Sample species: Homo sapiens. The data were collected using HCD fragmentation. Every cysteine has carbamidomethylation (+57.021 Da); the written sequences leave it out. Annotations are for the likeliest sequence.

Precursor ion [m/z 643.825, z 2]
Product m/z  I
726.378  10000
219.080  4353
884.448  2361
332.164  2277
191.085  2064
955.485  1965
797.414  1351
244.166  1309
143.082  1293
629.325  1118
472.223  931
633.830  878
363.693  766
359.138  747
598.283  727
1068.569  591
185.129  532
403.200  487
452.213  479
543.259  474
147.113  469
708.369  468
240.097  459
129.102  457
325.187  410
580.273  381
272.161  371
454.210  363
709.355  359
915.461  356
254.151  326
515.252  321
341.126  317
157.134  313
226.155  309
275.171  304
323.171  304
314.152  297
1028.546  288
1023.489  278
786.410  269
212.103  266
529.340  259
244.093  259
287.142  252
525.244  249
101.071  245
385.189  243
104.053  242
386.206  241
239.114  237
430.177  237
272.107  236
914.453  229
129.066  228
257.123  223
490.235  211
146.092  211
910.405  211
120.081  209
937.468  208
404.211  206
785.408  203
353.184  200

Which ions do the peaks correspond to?
y1+ +K	147.11
y2+ +Q	275.17
y3+ +E	404.21
y5+ +PQ	629.33
y6+ +P	726.38
y6++	363.69
y7+ +A	797.41
y8+ +S	884.45
y9+ +A	955.49
y10+ +L	1068.57
b2+ +SM	219.08
b3+ +L	332.16
b4+ +A	403.20
b5+ +S	490.24
y1-H2O+	129.10
y3-H2O+	386.21
y4-NH3+	515.25
y6-H2O+	708.37
y6-NH3+	709.36
y9-H2O+	937.47
b3-H2O+	314.15
b4-H2O+	385.19
b5-H2O+	472.22
b6-H2O+	543.26
a2+	191.09
int LA-CO	157.13
int LA	185.13
int LAS-H2O	254.15
int LAS	272.16
int PPQ	323.17
int SAPP	353.18
int PPQE	452.21
int PPQEQ	580.27
Q immonium	101.07
M immonium	104.05

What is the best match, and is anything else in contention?
1. SMLASAPPQEQK 99%

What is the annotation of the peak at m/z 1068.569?
The ion y10+ gives the peak at m/z 1068.569; it corresponds to the last 10 residues (LASAPPQEQK), charge 1+.

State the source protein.
Polyadenylate-binding protein 1 (PABPC1, P11940), residues 548 to 559.

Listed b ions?
b2, b3, b4 and b5.